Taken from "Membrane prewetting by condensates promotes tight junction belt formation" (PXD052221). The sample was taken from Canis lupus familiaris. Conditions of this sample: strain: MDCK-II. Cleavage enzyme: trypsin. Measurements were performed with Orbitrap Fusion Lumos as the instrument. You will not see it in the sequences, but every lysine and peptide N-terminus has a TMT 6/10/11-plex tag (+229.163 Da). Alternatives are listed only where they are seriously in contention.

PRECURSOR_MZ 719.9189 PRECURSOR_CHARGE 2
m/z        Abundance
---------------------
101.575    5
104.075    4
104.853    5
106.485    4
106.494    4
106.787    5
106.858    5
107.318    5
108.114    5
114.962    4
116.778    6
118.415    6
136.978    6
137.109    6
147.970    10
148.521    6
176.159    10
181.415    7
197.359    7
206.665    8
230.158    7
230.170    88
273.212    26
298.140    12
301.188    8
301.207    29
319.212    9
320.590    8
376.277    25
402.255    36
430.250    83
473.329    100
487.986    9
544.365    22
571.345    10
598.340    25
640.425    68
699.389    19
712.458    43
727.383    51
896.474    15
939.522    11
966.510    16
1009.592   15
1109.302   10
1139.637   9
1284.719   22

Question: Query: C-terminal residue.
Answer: Lysine (K)

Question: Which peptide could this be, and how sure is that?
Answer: AEPAEPAAPK (confidence 99%)

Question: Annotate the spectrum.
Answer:
mz,ion
230.17,tag ion
273.21,a1
298.14,EPA internal
301.21,b1
376.28,y1
402.26,a2
430.25,b2
473.33,y2
544.37,y3
598.34,b4
699.39,a5
712.46,y5
727.38,b5
966.51,b8
1009.59,y8

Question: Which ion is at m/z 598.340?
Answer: m/z 598.340 = b4; the first 4 residues (AEPA), charge 1+.

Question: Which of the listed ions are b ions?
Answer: b1, b2, b4, b5 and b8.

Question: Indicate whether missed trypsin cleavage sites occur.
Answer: No missed sites.

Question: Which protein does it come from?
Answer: Poly [ADP-ribose] polymerase (A0A8C0RCY1), residues 560 to 569; number of other genes with the same peptide: 1.